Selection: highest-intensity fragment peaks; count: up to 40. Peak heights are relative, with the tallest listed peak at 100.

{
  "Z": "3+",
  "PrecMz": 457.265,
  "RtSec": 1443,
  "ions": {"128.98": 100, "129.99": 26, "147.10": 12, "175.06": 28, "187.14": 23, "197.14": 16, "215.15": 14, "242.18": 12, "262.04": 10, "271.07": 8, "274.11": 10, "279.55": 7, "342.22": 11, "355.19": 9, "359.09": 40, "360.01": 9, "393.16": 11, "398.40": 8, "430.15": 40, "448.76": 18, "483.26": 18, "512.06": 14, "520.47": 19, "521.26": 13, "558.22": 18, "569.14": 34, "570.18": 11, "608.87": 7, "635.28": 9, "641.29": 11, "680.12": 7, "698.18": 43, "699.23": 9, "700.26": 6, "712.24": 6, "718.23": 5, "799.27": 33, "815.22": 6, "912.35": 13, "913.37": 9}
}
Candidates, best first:
- (+42.01)-SSLKPSGLKAPSR | 99%
Mods: acetylation on the N-terminus
Chemical formula: C59H104N18O19
Monoisotopic mass: 1368.7725 Da
Matched intensity: 25%
Cleavages seen: 6 of 12
Order taken from the database: S1-K4, P5-L8
What each peak is: [(175.06, "y1"), (262.04, "y2"), (359.09, "y3"), (430.15, "y4"), (558.22, "y5"), (279.55, "y5(2+)"), (912.35, "y9"), (360.01, "y3 M+1"), (913.37, "y9 M+1")]

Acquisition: The sample was prepared from Xenopus laevis. The study asks why the histone variant H3.3, and in particular its serine 31, is required for Xenopus gastrulation. Biotinylated H3.3 N-terminal tail peptides (wild type, S31A, phospho-mimic S31D) were used as baits in pull-downs from interphase or mitotic Xenopus egg extracts to identify proteins attracted or repelled by the S31 change. The sample: material: egg extract; extract: biotinylated H3.3 N-terminal tail peptide pull-down, streptavidin beads. The enzyme used for digestion was trypsin. Peptides were fragmented with HCD and the spectra were recorded on Orbitrap Fusion. Low-resolution MS/MS; allow 0.5 m/z on fragment masses.